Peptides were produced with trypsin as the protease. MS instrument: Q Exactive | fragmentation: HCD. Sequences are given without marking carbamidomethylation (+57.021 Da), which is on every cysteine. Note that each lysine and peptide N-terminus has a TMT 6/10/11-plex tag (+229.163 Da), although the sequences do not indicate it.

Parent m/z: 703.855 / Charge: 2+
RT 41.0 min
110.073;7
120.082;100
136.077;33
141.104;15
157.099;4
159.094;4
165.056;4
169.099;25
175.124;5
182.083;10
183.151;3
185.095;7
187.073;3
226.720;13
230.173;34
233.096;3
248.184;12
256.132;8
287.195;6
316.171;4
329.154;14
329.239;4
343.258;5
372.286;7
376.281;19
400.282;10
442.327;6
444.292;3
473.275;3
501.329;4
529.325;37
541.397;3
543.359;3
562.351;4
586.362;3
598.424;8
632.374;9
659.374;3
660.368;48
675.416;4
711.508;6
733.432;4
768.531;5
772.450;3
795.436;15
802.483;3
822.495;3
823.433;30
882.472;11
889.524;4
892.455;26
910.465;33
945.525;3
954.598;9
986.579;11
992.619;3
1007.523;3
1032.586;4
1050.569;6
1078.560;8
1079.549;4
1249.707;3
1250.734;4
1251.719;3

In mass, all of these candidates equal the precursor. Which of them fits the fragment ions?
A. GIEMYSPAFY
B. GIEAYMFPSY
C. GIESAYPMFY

A
Ion types: b and y; matched: 10 for A, 4 for B and 6 for C.

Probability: 99%
Ion assignments: 182.083 y1, 329.154 y2, 287.195 b1, 400.282 b2, 529.325 b3, 660.368 b4, 823.433 b5, 910.465 b6, 1007.523 b7, 1078.560 b8, 892.455 b6-H2O, 372.286 a2, 501.329 a3, 632.374 a4, 795.436 a5, 882.472 a6, 1050.569 a8, 141.104 PA-CO internal, 157.099 SP-CO internal, 169.099 PA internal, 185.095 SP internal, 256.132 SPA internal, 316.171 PAF internal, 120.082 immonium F, 136.077 immonium Y, 230.173 tag ion, 1079.549 b8 isotope